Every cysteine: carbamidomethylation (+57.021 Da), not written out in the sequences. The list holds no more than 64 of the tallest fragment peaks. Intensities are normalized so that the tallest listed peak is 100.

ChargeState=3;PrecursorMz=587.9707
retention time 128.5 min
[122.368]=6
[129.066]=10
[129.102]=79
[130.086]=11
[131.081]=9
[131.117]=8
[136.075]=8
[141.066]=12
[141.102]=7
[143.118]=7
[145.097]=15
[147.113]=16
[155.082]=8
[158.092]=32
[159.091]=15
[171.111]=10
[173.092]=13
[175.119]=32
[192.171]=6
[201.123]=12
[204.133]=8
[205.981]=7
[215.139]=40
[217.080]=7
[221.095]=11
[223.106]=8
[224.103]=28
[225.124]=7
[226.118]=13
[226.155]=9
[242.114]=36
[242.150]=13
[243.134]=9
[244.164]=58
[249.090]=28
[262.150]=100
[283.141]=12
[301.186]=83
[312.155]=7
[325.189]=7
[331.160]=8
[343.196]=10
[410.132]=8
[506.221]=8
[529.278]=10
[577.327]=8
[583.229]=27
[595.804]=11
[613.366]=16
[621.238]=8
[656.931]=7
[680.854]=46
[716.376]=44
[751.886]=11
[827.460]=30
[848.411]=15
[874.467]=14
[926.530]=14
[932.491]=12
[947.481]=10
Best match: ASTAAGLTAAVVKDEDSR
Confidence: very high, 99%
Modified residues: none
Chemical formula: C72H124N22O29
Error: -0.1 ppm
Matched intensity: 36%
Cleavages seen: 10 of 17
Protein match: DNA replication licensing factor MCM6 (TRIADDRAFT_31010, B3S8M6)
Residues: 417-434
Neutral mass: 1760.890 Da
Fragment matches: 131.081 -> a2, 141.066 -> b2-H2O, 158.092 -> y1-NH3, 175.119 -> y1, 242.114 -> b3-H2O, 242.150 -> internal AGL, 262.150 -> y2, 331.160 -> b4, 343.196 -> internal VKD, 506.221 -> y4, 595.804 -> y11²⁺, 621.238 -> y5, 680.854 -> y13²⁺, 716.376 -> y14²⁺, 751.886 -> y15²⁺, 848.411 -> y7, 947.481 -> y8
Probable co-eluting peptide: M[Oxidation]TVDVAQLPGK (2+), giving 147.113 -> y1, 204.133 -> y2, 249.090 -> b2, 301.186 -> y3, 613.366 -> y6, 827.460 -> y8, 926.530 -> y9

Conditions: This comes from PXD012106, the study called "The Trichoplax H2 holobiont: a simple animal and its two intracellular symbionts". The sample is from Trichoplax sp. H2. The proteins were cleaved with trypsin. These are HCD spectra acquired on Q Exactive.